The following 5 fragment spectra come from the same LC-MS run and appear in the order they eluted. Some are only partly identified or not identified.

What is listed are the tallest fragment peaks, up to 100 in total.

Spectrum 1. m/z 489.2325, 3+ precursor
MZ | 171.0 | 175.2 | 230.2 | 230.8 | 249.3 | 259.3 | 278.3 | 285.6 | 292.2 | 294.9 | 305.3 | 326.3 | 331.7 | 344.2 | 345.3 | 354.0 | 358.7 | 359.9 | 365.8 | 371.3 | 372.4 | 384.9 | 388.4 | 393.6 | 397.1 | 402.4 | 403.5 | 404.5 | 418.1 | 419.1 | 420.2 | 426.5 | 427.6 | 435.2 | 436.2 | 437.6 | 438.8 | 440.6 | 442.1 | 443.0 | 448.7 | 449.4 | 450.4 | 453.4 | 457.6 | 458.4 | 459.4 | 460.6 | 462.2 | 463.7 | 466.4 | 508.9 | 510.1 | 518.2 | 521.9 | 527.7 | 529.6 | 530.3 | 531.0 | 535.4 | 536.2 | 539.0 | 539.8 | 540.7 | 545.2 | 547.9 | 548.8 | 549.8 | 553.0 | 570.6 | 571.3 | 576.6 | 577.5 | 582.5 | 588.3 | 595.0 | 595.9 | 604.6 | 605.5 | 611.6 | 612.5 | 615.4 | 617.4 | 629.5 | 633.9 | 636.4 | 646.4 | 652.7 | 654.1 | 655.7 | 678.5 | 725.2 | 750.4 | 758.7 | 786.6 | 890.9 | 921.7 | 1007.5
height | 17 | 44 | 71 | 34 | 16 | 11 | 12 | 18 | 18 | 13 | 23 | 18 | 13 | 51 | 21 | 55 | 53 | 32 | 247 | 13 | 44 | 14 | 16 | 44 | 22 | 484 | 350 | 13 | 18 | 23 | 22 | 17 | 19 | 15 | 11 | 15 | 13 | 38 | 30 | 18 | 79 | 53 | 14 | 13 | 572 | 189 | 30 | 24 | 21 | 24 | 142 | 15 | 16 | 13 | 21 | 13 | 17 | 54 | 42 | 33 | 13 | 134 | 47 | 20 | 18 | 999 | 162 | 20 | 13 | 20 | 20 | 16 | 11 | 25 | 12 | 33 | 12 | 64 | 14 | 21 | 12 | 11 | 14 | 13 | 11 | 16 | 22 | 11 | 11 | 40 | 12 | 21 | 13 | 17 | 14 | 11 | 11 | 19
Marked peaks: y1 = 175.2, y4^2 = 230.2, y6^2 = 358.7, y7^2 = 402.4, y8^2 = 466.4, y9^2 = 547.9, y9^3 = 365.8, y10^2 = 604.6, b4 = 535.4, y9-H2O^2 = 539.0, a3 = 344.2
Putative peptide: C(pyrocam)DIYQSKEAGRR 0.75

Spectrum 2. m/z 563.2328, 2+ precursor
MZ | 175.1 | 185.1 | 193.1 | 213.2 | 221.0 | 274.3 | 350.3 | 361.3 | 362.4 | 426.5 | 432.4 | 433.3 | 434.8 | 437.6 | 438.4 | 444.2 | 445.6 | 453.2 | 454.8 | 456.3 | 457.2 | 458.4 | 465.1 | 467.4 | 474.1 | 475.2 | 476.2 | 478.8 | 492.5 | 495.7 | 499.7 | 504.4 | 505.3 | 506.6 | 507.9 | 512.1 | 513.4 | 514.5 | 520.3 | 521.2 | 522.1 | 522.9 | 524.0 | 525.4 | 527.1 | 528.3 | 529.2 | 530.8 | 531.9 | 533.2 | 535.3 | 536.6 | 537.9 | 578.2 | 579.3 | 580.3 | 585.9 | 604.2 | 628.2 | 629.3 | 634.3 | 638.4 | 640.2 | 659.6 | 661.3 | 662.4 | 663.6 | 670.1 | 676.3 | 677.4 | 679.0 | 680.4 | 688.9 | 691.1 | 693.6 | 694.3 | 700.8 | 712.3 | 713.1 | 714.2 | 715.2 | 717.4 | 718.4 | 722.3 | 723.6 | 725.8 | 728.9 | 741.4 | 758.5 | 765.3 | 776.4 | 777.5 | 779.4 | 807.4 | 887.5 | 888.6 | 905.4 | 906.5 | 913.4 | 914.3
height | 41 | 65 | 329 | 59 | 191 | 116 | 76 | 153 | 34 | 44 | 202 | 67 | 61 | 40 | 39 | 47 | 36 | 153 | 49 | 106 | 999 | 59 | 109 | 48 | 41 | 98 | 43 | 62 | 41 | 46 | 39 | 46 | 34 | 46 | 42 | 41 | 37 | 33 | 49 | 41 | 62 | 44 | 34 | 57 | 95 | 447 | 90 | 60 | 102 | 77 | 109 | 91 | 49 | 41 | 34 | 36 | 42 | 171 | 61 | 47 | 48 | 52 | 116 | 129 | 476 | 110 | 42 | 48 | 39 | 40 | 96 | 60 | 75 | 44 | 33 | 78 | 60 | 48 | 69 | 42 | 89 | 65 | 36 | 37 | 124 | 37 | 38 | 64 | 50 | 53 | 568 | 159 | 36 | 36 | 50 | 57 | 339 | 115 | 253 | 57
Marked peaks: y1 = 175.1, y2 = 361.3, y3 = 432.4, y5 = 604.2, y6 = 661.3, y7 = 776.4, y8 = 905.4, y8^2 = 453.2, b2 = 221.0, b4 = 465.1, b5 = 522.1, b7 = 694.3, b8 = 765.3, b7-H2O = 676.3, a2 = 193.1, y2 13C = 362.4, y3 13C = 433.3, y6 13C = 662.4, y7 13C = 777.5, y8 13C = 906.5
Putative peptide: GYEDGGDAWR 0.99
Modifications: none | Matched intensity: 36% | Peptide ends: one end was not made by the enzyme | Stretches of unproven order: G1-Y2, G6-D7

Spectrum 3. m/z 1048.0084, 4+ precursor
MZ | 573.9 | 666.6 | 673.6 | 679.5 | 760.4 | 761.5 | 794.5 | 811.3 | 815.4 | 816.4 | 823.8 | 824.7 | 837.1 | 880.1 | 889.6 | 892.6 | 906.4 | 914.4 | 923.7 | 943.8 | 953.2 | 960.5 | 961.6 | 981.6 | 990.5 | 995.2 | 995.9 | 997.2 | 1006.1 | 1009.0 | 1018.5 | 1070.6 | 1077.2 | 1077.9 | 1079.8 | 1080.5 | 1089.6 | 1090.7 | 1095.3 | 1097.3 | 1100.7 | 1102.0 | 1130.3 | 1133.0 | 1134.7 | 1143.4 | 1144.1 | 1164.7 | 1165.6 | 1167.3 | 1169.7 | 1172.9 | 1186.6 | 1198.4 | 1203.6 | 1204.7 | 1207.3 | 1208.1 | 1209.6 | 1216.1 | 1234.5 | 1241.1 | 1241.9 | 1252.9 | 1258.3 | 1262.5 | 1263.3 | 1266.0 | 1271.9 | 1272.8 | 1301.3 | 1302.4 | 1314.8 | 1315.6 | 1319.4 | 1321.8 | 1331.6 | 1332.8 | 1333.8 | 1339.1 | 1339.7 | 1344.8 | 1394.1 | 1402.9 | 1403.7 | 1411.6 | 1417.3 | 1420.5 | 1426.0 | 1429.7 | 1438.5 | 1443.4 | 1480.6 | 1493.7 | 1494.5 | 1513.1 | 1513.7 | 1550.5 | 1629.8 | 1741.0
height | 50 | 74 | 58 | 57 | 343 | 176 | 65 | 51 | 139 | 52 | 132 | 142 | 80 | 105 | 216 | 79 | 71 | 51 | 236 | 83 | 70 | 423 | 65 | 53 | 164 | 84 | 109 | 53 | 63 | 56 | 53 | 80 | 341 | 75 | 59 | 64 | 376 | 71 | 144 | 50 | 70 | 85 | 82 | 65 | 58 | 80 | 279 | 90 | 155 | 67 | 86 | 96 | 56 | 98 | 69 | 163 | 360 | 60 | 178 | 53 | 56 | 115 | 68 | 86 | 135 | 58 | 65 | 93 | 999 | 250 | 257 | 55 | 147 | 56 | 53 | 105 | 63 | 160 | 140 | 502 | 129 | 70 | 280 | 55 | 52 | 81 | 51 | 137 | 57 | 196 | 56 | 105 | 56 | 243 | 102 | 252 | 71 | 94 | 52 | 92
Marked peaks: y6 = 760.4, y7 = 889.6, y8 = 960.5, y9 = 1089.6, y10 = 1203.6, y12 = 1402.9, y26^2 = 1513.1, b6 = 679.5, b10 = 1165.6, b11 = 1262.5, b19^2 = 1079.8, b22^2 = 1271.9, b25^2 = 1429.7, b28^3 = 1077.2, b35^3 = 1339.1, y10-NH3 = 1186.6, y14-NH3 = 1629.8, b9-H2O = 1018.5, b19-H2O^2 = 1070.6, b20-H2O^2 = 1134.7, y6 13C = 761.5, y8 13C = 961.6, y9 13C = 1090.7, y12 13C = 1403.7
Putative peptide: LQQGHN(deam)TQQEPTAQQRPLTQQEPFAQNEAESQQELR 0.20; alternatively LQQGHNTQQEPTAQQ(deam)RPLTQQEPFAQNEAESQQELR 0.15; alternatively LQQGHNTQ(deam)QEPTAQQRPLTQQEPFAQNEAESQQELR 0.10; alternatively LQQGHNTQQ(deam)EPTAQQRPLTQQEPFAQNEAESQQELR 0.10
Localization is not certain.

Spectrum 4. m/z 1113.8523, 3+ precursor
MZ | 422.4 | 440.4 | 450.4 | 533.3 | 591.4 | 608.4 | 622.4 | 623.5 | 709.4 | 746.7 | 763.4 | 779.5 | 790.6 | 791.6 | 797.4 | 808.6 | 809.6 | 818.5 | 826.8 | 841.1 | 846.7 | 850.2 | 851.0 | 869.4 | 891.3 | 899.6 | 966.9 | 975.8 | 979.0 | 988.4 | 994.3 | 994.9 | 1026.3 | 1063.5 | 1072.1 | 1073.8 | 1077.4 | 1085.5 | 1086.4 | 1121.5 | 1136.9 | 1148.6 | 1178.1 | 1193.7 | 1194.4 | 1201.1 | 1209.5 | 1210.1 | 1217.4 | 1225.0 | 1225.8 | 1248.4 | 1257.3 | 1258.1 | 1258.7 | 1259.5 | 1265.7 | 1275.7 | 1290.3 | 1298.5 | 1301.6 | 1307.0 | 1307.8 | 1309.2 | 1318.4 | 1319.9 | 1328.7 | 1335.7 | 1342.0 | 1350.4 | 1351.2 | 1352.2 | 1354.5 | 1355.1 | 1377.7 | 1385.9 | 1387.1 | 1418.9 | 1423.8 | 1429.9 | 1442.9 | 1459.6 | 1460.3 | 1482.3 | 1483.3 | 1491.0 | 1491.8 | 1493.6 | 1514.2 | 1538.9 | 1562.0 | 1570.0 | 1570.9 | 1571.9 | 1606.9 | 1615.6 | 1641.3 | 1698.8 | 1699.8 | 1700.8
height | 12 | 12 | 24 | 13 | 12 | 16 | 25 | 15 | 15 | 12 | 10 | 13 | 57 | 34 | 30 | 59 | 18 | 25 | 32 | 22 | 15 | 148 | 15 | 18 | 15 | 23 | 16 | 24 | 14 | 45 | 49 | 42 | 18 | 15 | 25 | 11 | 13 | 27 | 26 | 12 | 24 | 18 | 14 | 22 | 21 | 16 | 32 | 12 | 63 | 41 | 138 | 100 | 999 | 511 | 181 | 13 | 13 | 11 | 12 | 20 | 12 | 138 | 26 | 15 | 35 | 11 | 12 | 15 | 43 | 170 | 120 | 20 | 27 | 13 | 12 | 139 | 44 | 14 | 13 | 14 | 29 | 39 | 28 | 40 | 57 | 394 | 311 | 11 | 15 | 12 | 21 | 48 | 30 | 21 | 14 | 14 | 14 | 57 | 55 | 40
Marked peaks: y9 = 1085.5, y15 = 1698.8, y15^2 = 850.2, y16^2 = 899.6, y21^2 = 1136.9, y24^2 = 1257.3, y25^2 = 1307.0, y26^2 = 1350.4, y27^2 = 1385.9, y28^2 = 1442.9, y29^2 = 1491.0, y24-H2O^2 = 1248.4, y29-H2O^2 = 1482.3, b7-H2O = 622.4, y15 13C = 1699.8
Putative peptide: TVGTPIASVPGSTN(deam)TGTVPGSEKDSESM(ox)ETEEK 0.80; alternatively TVGTPIASVPGSTNTGTVPGSEKDSESM(ox)ETEEK at M+1 0.05
The 1 Da shift has two readings: isotope or deamidation.

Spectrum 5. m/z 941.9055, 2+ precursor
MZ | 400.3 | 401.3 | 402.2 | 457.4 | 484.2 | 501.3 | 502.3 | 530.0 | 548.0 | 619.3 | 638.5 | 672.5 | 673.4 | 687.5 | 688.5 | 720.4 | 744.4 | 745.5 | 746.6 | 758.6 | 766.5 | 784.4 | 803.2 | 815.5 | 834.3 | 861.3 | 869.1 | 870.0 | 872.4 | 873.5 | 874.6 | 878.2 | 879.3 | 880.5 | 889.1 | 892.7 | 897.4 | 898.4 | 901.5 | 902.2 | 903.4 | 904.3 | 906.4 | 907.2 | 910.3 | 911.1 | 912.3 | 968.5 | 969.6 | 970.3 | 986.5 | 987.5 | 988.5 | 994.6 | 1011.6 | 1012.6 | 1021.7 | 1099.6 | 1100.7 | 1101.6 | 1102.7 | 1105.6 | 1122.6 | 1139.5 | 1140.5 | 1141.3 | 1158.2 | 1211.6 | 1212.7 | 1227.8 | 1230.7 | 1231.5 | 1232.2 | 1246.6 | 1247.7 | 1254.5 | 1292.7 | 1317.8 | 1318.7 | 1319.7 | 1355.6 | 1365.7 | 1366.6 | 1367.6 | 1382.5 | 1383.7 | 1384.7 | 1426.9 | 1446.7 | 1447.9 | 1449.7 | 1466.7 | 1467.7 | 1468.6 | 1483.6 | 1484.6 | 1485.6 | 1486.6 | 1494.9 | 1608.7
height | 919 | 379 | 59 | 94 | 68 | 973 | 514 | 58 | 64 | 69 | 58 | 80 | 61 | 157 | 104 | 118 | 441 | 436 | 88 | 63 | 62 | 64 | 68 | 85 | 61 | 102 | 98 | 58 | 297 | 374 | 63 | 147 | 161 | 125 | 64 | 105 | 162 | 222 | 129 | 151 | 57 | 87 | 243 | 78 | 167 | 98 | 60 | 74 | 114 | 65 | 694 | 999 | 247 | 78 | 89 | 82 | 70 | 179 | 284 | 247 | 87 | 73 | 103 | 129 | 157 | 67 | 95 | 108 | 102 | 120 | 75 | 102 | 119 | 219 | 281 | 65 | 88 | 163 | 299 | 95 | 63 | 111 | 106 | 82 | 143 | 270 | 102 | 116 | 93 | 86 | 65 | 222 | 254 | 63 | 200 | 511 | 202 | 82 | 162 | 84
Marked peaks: y3 = 400.3, y4 = 501.3, y5 = 687.5, y6 = 744.4, y7 = 872.4, y8 = 986.5, y9 = 1099.6, y10 = 1246.6, y11 = 1317.8, y12 = 1446.7, b7 = 784.4, b8 = 897.4, b10 = 1139.5, b12 = 1382.5, b13 = 1483.6, y4-NH3 = 484.2, y8-H2O = 968.5, b5-H2O = 548.0, b6-H2O = 619.3, b8-H2O = 879.3, y12 13C = 1447.9
Putative peptide: M(diox)DASEAM(ox)INQGWTPQR 0.80

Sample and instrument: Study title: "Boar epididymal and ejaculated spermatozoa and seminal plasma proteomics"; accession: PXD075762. Material from Sus scrofa domesticus was analysed. Experimental condition: strain: Pietrain; material: ejaculated spermatozoa; health: mature fertile; fraction: gel band 3; extract: SDS extraction, SDS-PAGE in-gel tryptic digest. Protein cleavage by trypsin. Instrument: LTQ Orbitrap Velos, CID. Expect fragment mass errors of up to 0.5 m/z.